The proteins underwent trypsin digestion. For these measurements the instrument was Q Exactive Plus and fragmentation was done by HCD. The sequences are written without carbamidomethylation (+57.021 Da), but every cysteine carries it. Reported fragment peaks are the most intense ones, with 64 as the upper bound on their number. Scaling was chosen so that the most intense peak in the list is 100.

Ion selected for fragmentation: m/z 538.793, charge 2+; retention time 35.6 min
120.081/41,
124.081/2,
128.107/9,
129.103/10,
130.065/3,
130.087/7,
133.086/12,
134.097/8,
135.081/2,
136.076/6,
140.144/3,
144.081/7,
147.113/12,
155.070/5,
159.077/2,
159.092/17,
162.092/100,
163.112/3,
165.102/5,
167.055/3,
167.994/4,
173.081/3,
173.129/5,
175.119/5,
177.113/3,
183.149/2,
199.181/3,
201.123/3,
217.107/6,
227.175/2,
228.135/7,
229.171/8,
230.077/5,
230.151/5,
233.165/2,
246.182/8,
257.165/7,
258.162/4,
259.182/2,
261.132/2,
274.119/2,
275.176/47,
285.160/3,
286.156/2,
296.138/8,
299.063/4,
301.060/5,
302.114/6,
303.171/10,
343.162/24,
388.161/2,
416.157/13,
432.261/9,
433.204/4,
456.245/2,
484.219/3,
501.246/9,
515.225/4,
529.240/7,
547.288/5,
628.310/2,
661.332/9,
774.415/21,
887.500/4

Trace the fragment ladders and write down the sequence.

A neutral mass of 1075.571 Da follows from the precursor at m/z 538.793 with charge 2+.

The y series goes from the C-terminus, and its starting value is water plus a proton (19.018):
y1 147.113: +128.095 = K
y2 246.182: +99.069 = V
y3 432.261: +186.079 = W
y4 547.288: +115.027 = D
y5 661.332: +114.044 = N
y6 774.415: +113.083 = L/I
y7 887.500: +113.085 = L/I
Subtract the last y ion from the whole peptide (MH+): 189.08 = F with the terminal +42.01

Matched peptide: (+42.01)-FIINDWVK. Calculated mass: 1075.570 Da. The steps do not tell L from I, so the letters chosen there are not shown by the ladders.

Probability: 0.85
Identified fragments:
147.113  y_1
246.182  y_2
432.261  y_3
547.288  y_4
661.332  y_5
774.415  y_6
887.500  y_7
303.171  b_2
129.103  y_1-H2O
130.087  y_1-NH3
285.160  b_2-H2O
162.092  a_1
275.176  a_2
199.181  internal II-CO
227.175  internal II
228.135  internal IN
230.077  internal ND
258.162  internal WV-CO
274.119  internal DW-CO
286.156  internal WV
302.114  internal DW
343.162  internal IND
416.157  internal NDW
456.245  internal IIND
515.225  internal NDWV
529.240  internal INDW
120.081  imm F
159.092  imm W